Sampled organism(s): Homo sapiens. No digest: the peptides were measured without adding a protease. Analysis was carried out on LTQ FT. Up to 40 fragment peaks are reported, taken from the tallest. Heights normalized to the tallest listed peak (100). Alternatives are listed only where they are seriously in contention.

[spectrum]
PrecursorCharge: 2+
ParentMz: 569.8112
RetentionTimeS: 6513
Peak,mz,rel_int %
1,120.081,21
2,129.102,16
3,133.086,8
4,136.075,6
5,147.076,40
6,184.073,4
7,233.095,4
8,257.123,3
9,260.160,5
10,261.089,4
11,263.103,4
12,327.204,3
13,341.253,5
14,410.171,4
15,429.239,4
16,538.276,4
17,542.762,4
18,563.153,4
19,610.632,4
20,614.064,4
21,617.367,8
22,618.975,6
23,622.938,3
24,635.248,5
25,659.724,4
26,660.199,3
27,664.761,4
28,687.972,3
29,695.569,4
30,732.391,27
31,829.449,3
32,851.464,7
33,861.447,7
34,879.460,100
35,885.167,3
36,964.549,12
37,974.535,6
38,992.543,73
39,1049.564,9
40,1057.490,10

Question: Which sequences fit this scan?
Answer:
1) KLVEFDFLGA	near certain

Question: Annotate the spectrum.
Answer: b7 (879.460), b8 (992.543), y2 (147.076), b6 (732.391), imm F (120.081), a8 (964.549), b9 (1049.564), b5 (617.367), b7-H2O (861.447), a7 (851.464), b8-H2O (974.535), y3 (260.160), b3 (341.253), int FD (263.103), int FDF (410.171)

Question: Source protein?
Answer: Transforming acidic coiled-coil-containing protein 3 (TACC3, Q9Y6A5), residues 599 to 608.